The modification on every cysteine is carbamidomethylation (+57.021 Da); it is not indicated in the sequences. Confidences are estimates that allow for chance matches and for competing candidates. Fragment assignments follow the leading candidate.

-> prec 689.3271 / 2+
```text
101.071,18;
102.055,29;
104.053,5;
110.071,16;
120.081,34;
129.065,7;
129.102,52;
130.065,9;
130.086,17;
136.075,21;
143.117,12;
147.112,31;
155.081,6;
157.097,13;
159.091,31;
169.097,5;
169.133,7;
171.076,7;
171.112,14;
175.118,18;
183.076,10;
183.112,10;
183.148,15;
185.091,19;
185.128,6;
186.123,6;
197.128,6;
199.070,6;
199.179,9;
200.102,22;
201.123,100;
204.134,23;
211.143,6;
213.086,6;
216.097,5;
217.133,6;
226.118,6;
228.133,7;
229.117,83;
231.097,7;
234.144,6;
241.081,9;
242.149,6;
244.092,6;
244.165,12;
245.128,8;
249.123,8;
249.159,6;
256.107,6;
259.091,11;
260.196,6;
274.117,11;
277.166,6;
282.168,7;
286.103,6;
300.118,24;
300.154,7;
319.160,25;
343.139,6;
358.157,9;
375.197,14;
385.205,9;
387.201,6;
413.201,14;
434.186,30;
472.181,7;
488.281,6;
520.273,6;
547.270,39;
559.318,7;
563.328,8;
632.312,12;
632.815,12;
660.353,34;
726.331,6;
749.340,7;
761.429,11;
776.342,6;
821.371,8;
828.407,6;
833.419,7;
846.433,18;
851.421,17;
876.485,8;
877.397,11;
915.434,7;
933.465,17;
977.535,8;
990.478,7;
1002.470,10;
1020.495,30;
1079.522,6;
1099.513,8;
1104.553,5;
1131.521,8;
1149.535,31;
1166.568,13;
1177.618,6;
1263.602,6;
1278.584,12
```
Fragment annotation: Imm-E = 102.055, y1-18 = 129.102, y1-17 = 130.086, y1 = 147.112, Imm-W = 159.091, y2-18 = 186.123, a2 = 201.123, y2 = 204.134, b2 = 229.117, y3 = 319.160, b3 = 358.157, int. SWL = 387.201, y4 = 434.186, y5 = 547.270, y6 = 660.353, y7 = 846.433, y8 = 933.465, y9 = 1020.495, y10-18 = 1131.521, y10 = 1149.535, y11 = 1278.584
First choice: VEESSWLLDDGK
Reliability: 0.99
PTMs: none | Molecular formula: C60H92N14O23 | Monoisotopic mass: 1376.6460 Da | Precursor error: -4.6 ppm | Share of listed intensity explained: 46% | Bond coverage: 11 of 11 | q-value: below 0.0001 | Source protein: Nuclear migration protein nudC (NUDC, A0A671UTP3) | Neutral mass: 1376.640 Da | Order taken from the database: none

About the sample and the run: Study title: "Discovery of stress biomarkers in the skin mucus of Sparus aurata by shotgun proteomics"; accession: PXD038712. Taxonomy: Sparus aurata. Sample details: material: skin mucus; treatment: repeated net-handling. Proteins were digested with trypsin. Acquired on Q Exactive.